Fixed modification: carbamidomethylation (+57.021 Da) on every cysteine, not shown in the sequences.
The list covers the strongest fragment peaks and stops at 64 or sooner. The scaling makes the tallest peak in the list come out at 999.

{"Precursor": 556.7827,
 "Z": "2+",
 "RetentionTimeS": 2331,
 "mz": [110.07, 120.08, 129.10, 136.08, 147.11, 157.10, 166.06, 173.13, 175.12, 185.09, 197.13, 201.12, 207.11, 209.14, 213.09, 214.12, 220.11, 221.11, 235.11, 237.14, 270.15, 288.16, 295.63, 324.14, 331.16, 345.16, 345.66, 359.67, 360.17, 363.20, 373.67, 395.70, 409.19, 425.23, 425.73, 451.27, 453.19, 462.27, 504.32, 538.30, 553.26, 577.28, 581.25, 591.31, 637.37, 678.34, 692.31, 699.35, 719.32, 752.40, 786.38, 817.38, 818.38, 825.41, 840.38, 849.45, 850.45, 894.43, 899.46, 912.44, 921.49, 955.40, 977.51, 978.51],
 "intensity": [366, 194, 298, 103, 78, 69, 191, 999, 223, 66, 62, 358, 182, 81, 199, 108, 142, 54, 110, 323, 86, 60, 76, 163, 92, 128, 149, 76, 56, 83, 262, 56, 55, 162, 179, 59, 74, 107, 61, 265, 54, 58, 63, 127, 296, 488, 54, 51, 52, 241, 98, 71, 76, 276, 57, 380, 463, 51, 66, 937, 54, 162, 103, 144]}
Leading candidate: SLSFSEVTSR
Reliability: confident, 99%
Chemical formula: C47H77N13O18
Precursor mass error: -0.1 ppm
Explained intensity: 38%
Assigned peaks:
* 175.12 = y1
* 363.20 = y3
* 462.27 = y4
* 591.31 = y5
* 678.34 = y6
* 825.41 = y7
* 912.44 = y8
* 201.12 = b2
* 288.16 = b3
* 331.16 = y6-NH3++
* 894.43 = y8-H2O
* 270.15 = b3-H2O
* 173.13 = a2
* 120.08 = immonium F
Looks chimeric with: VHWEHGAPDVSLYR [z=3] - b2 237.14, y3 451.27, y4 538.30, y5 637.37, y6 752.40, y7 849.45, y9 977.51

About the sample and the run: Sample from Danio rerio. The sample: material: gastrointestinal tract. Proteins were subjected to digestion with trypsin. Fragmentation was carried out by HCD, with Q Exactive HF as the instrument.